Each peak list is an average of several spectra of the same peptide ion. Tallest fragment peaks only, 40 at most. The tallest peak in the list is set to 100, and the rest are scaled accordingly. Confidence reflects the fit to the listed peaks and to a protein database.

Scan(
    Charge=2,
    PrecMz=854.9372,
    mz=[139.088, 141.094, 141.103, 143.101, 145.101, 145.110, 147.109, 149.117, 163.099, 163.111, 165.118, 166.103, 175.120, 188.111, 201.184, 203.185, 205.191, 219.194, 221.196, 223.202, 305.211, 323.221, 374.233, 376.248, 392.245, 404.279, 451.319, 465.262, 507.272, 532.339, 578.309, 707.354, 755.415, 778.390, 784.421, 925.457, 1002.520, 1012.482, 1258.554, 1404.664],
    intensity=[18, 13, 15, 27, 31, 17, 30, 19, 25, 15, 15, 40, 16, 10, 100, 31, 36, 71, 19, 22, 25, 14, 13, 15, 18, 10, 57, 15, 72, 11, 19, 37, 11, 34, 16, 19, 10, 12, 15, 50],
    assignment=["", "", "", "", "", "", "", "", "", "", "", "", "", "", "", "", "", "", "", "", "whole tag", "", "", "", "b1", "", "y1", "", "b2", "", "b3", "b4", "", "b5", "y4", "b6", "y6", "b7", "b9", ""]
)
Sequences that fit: {"[iTRAQ8plex]-SDAEAFSMDK[iTRAQ8plex]": "firm, 99%"}
Backbone bonds with an ion: 8 of 9
Protein match: Magnesium and cobalt efflux protein CorC (corC, P0AE78)
Order not fixed by the main ion series: M8-D9

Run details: The sample was sourced from Escherichia coli. Dissociation method: HCD.